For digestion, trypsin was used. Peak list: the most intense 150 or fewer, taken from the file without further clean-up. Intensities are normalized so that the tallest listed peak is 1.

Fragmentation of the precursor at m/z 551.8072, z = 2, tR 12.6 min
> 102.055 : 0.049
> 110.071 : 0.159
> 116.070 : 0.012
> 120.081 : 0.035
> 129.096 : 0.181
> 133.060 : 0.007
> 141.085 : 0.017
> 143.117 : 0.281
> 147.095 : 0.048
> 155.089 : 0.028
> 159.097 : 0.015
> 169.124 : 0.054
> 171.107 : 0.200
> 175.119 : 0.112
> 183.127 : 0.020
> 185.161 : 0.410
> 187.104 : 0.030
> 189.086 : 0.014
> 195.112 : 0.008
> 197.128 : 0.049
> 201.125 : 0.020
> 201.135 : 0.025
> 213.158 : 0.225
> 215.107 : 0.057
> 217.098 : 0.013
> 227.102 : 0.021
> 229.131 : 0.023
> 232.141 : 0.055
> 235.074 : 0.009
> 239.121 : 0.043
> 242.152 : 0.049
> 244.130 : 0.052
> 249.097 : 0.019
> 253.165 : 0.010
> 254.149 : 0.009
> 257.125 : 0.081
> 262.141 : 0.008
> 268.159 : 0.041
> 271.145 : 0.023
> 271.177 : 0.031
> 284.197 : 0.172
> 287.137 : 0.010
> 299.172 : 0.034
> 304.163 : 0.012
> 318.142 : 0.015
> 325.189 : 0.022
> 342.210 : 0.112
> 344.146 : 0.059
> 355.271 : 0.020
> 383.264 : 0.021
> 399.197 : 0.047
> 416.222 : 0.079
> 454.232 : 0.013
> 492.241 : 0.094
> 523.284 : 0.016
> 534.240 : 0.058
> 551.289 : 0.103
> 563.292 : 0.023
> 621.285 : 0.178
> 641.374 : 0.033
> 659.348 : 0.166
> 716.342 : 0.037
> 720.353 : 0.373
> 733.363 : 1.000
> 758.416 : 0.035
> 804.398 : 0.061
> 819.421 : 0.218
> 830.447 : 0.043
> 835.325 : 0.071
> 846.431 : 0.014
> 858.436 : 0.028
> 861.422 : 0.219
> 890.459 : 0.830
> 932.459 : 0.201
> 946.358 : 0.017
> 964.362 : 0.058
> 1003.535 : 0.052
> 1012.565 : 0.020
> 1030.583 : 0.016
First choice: VIAVVESTER - very strong
Modifications: none
Monoisotopic mass: 1101.6030 Da
Precursor error: -2.8 ppm
Backbone bonds with an ion: 8 of 9
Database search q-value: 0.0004
Precursor neutral mass: 1101.600 Da
Order not shown by the fragments: S7-T8
Peak annotations: y_1+ at 175.119 | y_2+ at 304.163 | y_4+ at 492.241 | y_5+ at 621.285 | y_6+ at 720.353 | y_7+ at 819.421 | y_8+ at 890.459 | y_9+ at 1003.535 | b_2+ at 213.158 | b_3+ at 284.197 | b_4+ at 383.264 | y_2-NH3+ at 287.137 | a_4+ at 355.271 | imm(E) at 102.055